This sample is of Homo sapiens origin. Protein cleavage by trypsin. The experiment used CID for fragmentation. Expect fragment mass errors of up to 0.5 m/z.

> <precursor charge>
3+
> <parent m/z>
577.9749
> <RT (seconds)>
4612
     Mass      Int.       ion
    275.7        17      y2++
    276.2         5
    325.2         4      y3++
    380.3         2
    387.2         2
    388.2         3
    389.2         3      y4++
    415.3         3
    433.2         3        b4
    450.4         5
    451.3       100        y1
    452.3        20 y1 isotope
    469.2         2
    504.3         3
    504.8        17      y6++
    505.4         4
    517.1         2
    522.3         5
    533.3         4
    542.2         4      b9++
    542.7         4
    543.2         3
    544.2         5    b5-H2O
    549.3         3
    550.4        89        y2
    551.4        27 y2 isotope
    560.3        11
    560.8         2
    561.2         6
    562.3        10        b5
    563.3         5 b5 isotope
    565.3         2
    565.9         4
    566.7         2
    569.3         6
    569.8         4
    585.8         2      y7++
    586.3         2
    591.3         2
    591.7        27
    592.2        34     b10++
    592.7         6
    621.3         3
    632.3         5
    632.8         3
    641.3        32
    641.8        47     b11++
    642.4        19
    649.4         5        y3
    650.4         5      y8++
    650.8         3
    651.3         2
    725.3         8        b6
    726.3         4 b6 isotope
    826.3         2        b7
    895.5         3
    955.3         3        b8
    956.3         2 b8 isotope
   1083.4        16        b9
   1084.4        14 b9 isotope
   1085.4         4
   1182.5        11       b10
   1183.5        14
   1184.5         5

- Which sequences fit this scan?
  EGFVEYTEQVVK(+304.21) [0.99]

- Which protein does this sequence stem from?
  Importin-5 (IPO5, O00410), residues 694 to 705; it is shared, with other genes numbering 1.

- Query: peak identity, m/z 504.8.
  m/z 504.8 represents y6++, namely the last 6 residues (TEQVVK), charge 2+.

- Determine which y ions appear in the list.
  y1, y2, y3, y4, y6, y7 and y8.